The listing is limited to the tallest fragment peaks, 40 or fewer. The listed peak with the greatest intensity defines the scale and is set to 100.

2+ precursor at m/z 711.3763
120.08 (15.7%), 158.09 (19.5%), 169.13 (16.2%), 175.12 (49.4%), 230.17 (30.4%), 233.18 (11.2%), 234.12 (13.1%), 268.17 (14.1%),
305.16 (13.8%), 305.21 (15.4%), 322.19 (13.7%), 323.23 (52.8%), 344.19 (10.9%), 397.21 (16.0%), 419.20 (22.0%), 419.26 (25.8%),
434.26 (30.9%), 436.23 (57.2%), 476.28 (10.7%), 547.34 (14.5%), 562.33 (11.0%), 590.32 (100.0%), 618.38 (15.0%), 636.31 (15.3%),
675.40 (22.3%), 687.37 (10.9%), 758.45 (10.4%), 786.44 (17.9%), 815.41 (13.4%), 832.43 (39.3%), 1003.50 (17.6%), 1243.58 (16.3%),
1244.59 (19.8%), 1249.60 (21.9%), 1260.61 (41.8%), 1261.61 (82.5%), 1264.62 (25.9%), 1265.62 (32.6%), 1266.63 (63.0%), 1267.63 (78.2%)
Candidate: (tmtpro)-NGNPVAENFR, probability 99%
Modified residues: a TMTpro tag on the N-terminus; Calculated monoisotopic mass: 1420.7384 Da; Mass error: -0.2 ppm; Neutral mass: 1420.738 Da; Residues the ladder does not order: A6-E7
Peak identities: 175.12 y1, 322.19 y2, 436.23 y3, 636.31 y5, 832.43 y7, 1003.50 y9, 419.26 b1, 476.28 b2, 590.32 b3, 687.37 b4, 786.44 b5, 158.09 y1-NH3, 305.16 y2-NH3, 419.20 y3-NH3, 815.41 y7-NH3, 562.33 a3, 758.45 a5, 268.17 internal PVA, 397.21 internal PVAE, 120.08 imm. F, 305.21 cleaved tag

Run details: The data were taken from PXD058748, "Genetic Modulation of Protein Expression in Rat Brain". Species sampled: Rattus norvegicus. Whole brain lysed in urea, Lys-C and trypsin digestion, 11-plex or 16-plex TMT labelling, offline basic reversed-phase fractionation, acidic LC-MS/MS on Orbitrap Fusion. The sample: material: whole brain. Cleavage enzyme: trypsin. Which instrument and fragmentation? Orbitrap Fusion and HCD.